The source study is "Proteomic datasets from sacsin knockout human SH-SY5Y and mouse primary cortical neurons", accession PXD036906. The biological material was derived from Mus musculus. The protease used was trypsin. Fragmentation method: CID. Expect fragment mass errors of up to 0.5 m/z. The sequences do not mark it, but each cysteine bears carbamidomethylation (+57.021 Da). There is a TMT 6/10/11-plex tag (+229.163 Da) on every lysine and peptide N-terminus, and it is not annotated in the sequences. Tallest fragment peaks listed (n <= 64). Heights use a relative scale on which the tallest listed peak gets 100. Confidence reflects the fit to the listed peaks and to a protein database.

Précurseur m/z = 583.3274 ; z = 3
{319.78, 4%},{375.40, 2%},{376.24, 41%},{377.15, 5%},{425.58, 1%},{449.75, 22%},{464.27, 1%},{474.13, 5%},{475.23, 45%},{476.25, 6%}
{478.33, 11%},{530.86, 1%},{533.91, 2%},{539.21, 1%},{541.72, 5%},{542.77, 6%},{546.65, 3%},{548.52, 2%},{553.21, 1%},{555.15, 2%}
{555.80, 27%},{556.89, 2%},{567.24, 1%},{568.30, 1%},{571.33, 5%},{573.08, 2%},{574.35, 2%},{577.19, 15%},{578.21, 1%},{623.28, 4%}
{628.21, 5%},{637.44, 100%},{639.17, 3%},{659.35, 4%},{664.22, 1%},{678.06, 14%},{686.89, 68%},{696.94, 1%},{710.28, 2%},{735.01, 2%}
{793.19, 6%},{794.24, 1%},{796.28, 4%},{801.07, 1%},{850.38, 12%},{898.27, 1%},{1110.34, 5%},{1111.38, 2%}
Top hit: AYLSEGPYYVK - 0.99
Modified residues: only the fixed ones
Chemical formula: C78[13C]8H128N14[15N]2O22
Mass error: +0.3 ppm
Matched intensity: 88%
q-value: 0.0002
Protein: 26S proteasome non-ATPase regulatory subunit 5 (Psmd5, Q8BJY1)
Position in protein: 483-493
Order not shown by the fragments: A1-L3
Assigned peaks:
{319.78, 4%} [y3++],{375.40, 2%} [unassigned],{376.24, 41%} [y1+],{377.15, 5%} [y1+ iso1],{425.58, 1%} [unassigned],{449.75, 22%} [y5++],{464.27, 1%} [unassigned],{474.13, 5%} [b7++],{475.23, 45%} [y2+],{476.25, 6%} [y2+ iso1]
{478.33, 11%} [y6++],{530.86, 1%} [unassigned],{533.91, 2%} [unassigned],{539.21, 1%} [unassigned],{541.72, 5%} [unassigned],{542.77, 6%} [y7++],{546.65, 3%} [b8-H2O++],{548.52, 2%} [unassigned],{553.21, 1%} [unassigned],{555.15, 2%} [unassigned]
{555.80, 27%} [b8++],{556.89, 2%} [unassigned],{567.24, 1%} [unassigned],{568.30, 1%} [unassigned],{571.33, 5%} [unassigned],{573.08, 2%} [unassigned],{574.35, 2%} [unassigned],{577.19, 15%} [b3+],{578.21, 1%} [b3+ iso1],{623.28, 4%} [unassigned]
{628.21, 5%} [b9-H2O++],{637.44, 100%} [b9++],{639.17, 3%} [unassigned],{659.35, 4%} [unassigned],{664.22, 1%} [unassigned],{678.06, 14%} [b10-H2O++],{686.89, 68%} [b10++],{696.94, 1%} [unassigned],{710.28, 2%} [unassigned],{735.01, 2%} [unassigned]
{793.19, 6%} [b5+],{794.24, 1%} [b5+ iso1],{796.28, 4%} [unassigned],{801.07, 1%} [unassigned],{850.38, 12%} [b6+],{898.27, 1%} [unassigned],{1110.34, 5%} [b8+],{1111.38, 2%} [b8+ iso1]